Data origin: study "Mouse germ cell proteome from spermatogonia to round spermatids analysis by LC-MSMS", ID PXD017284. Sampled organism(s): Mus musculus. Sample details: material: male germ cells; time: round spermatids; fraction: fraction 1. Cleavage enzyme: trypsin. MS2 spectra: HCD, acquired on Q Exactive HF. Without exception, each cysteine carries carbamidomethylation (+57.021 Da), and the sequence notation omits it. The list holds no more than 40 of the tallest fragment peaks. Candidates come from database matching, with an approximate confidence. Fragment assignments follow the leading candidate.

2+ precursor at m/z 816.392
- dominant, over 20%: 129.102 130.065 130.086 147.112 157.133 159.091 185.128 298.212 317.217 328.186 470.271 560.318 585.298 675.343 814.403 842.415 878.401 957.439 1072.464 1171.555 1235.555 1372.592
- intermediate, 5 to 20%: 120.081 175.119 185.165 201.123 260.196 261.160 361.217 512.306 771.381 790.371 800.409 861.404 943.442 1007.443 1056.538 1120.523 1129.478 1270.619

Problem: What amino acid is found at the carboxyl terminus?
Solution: It is lysine (K).

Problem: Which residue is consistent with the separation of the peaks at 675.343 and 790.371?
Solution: The step is 115.028; asparagine (N) with deamidation has residue mass 115.027 and matches it.

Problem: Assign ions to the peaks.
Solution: 585.298 -> b5, 147.112 -> y1, 129.102 -> y1-H2O, 470.271 -> b4, 957.439 -> b8, 317.217 -> y3, 560.318 -> y5, 130.086 -> y1-NH3, 159.091 -> immonium W, 1072.464 -> b9, 842.415 -> b7, 675.343 -> y6, 1372.592 -> b12, 1129.478 -> b10, 790.371 -> y7, 260.196 -> y2, 861.404 -> y8, 771.381 -> b6

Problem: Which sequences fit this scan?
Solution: RVVDDWAN[Deamidated]DGWGLK
Reliability: confident

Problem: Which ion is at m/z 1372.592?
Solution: The m/z 1372.592 peak is b12, meaning the first 12 residues (RVVDDWANDGWG), charge 1+.